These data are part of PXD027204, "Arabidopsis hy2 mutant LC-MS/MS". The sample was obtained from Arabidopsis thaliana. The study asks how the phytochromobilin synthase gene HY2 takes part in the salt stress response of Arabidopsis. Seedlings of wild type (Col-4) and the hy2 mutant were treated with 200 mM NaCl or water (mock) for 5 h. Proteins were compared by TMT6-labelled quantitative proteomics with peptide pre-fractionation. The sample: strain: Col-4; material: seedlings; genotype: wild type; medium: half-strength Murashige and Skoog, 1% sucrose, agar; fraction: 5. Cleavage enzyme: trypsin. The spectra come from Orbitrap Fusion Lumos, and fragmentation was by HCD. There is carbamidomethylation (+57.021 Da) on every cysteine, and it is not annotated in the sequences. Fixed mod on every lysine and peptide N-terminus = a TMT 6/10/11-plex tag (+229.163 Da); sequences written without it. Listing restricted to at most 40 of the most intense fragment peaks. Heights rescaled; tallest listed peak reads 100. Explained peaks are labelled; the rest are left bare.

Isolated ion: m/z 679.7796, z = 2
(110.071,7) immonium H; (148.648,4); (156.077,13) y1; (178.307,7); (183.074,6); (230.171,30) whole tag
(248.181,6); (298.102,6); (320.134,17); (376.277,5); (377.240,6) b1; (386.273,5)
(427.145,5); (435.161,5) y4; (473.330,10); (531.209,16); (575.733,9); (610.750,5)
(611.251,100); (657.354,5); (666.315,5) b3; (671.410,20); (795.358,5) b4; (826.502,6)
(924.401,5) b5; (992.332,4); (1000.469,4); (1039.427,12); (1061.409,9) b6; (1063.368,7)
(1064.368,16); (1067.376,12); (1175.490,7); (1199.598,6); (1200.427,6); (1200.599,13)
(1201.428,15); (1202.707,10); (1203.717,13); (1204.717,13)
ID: FCEEEDAAH and a sodium ion in place of a proton (+21.982 Da), position not fixed by the fragments
Est. probability: 40%
Precursor neutral mass: 1357.545 Da